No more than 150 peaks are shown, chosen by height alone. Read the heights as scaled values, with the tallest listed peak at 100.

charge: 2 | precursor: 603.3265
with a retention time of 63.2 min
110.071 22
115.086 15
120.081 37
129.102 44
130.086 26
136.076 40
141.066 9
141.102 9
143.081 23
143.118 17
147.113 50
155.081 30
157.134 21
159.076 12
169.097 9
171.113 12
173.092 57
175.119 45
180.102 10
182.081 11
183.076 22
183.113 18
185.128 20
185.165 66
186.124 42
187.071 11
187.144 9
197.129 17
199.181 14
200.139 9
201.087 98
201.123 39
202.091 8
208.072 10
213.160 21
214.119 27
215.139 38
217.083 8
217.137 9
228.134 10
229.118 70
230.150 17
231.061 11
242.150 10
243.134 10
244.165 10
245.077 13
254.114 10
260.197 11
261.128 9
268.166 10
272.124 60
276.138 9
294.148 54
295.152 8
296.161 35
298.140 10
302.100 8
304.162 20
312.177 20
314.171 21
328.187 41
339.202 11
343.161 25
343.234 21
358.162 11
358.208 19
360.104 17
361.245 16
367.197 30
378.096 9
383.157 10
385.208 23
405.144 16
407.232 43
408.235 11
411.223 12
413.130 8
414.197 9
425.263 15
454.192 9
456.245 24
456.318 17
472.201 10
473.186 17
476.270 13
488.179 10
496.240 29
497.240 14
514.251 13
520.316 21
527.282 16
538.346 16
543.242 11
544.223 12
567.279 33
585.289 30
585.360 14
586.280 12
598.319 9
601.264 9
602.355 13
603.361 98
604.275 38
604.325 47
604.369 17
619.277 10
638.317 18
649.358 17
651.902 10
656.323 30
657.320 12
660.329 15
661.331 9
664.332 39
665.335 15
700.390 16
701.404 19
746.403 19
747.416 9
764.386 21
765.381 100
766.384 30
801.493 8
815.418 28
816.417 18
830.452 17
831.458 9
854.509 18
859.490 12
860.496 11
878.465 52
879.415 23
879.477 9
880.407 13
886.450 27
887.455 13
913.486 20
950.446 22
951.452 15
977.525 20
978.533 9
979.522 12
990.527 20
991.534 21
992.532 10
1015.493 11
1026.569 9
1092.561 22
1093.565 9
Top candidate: LDVLTGMDTLK [99%]
PTMs: none
Molecular formula: C52H92N12O18S
Monoisotopic mass: 1204.6373 Da
Explained intensity: 21%
Bonds covered: 10 of 10
From protein: Adenylosuccinate synthetase (purA, A0A857DMI8)
Residues whose order the peaks leave open: none
Labelled peaks: 147.113 -> y1; 260.197 -> y2; 361.245 -> y3; 476.270 -> y4; 304.162 -> y5++; 664.332 -> y6; 765.381 -> y7; 878.465 -> y8; 977.525 -> y9; 1092.561 -> y10; 229.118 -> b2; 328.187 -> b3; 129.102 -> y1-H2O; 130.086 -> y1-NH3; 343.234 -> y3-H2O; 201.123 -> a2; 405.144 -> int(TGMD); 665.335 -> y6 13C; 766.384 -> y7 13C; 978.533 -> y9 13C; 1093.565 -> y10 13C
Apparently also in the isolation window: EALAEAAAEADDELLM(+15.99)K/3 at m/z 602.62, with 201.087 -> b2; 294.148 -> y2; 314.171 -> b3; 385.208 -> b4; 407.232 -> y3; 514.251 -> b5; 520.316 -> y4; 585.289 -> b6; 649.358 -> y5; 656.323 -> b7; 764.386 -> y6; 879.415 -> y7; 950.446 -> y8

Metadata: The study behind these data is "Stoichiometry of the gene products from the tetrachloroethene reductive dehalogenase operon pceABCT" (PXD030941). Species of origin: Dehalobacter restrictus. The sample was digested using trypsin. The mass spectrometer used was Orbitrap Exploris 480, with HCD as the fragmentation method.